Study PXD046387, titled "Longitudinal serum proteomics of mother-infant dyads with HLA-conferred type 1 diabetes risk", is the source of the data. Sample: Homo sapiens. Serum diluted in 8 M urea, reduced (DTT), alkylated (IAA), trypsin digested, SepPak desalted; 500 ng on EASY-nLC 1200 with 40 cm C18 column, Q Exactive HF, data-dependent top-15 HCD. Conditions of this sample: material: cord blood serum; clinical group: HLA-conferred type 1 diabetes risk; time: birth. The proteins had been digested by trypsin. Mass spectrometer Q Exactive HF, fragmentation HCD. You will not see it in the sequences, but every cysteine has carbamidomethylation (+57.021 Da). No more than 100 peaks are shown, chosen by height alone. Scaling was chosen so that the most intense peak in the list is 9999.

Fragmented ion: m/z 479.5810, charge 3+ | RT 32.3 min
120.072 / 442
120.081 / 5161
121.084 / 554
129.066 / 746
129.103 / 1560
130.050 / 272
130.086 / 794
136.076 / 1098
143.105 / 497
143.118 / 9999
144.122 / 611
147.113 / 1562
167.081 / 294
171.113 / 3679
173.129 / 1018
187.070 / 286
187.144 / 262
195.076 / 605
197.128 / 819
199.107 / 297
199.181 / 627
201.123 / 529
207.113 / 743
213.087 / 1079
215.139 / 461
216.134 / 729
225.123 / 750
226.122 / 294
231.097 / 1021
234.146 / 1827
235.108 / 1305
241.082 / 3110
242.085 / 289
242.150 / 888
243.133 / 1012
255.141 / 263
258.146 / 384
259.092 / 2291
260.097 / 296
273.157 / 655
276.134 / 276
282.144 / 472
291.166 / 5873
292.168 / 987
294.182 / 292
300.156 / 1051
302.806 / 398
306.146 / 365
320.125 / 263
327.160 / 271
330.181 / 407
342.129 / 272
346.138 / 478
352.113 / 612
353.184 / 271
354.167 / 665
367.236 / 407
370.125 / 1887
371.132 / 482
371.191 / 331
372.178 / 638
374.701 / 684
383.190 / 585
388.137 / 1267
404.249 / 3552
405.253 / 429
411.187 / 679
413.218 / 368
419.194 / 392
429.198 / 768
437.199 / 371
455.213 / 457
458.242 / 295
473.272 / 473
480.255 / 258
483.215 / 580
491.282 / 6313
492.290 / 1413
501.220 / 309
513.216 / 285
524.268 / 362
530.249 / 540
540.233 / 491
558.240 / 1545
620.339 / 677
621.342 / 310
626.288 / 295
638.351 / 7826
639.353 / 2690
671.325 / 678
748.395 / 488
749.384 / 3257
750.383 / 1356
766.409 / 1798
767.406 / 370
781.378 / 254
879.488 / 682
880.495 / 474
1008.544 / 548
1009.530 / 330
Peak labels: 120.081 (immonium F) | 121.084 (immonium F M+1) | 129.103 (y1-H2O) | 130.086 (y1-NH3) | 143.118 (a2) | 144.122 (a2 M+1) | 147.113 (y1) | 171.113 (b2) | 173.129 (internal-SL-CO) | 201.123 (internal-SL) | 207.113 (internal-FS-CO) | 215.139 (internal-LE-CO) | 216.134 (y2-H2O) | 225.123 (internal-LE-H2O) | 231.097 (internal-EE-CO) | 234.146 (y2) | 235.108 (internal-FS) | 241.082 (internal-EE-H2O) | 242.085 (internal-EE-H2O M+1) | 242.150 (internal-LQ) | 243.133 (internal-LE) | 258.146 (internal-SLG) | 259.092 (internal-EE) | 260.097 (internal-EE M+1) | 273.157 (y3-H2O) | 276.134 (internal-QF) | 282.144 (b3-H2O) | 291.166 (y3) | 292.168 (y3 M+1) | 300.156 (b3) | 353.184 (internal-ELQ-H2O) | 354.167 (internal-LEE-H2O) | 370.125 (internal-EEE-H2O) | 371.132 (internal-EEE-H2O M+1) | 371.191 (internal-ELQ) | 372.178 (internal-LEE) | 374.701 (y7-H2O^2+) | 388.137 (internal-EEE) | 404.249 (y4) | 405.253 (y4 M+1) | 411.187 (b4-H2O) | 429.198 (b4) | 473.272 (y5-H2O) | 491.282 (y5) | 492.290 (y5 M+1) | 501.220 (internal-LEEE) | 530.249 (a5) | 540.233 (b5-H2O) | 558.240 (b5) | 620.339 (y6-H2O) | 621.342 (y6-H2O M+1) | 638.351 (y6) | 639.353 (y6 M+1) | 671.325 (b6) | 748.395 (y7-H2O) | 749.384 (y7-NH3) | 750.383 (y7-NH3 M+1) | 766.409 (y7) | 767.406 (y7 M+1) | 781.378 (b7-H2O) | 879.488 (y8) | 880.495 (y8 M+1) | 1008.544 (y9)
First choice: GLEEELQFSLGSK - confident, 99%
Modifications: none; Theoretical neutral mass: 1435.7195 Da; Intensity explained: 85%; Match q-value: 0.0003; Precursor neutral mass: 1435.721 Da; Residues whose order the peaks leave open: G1-L2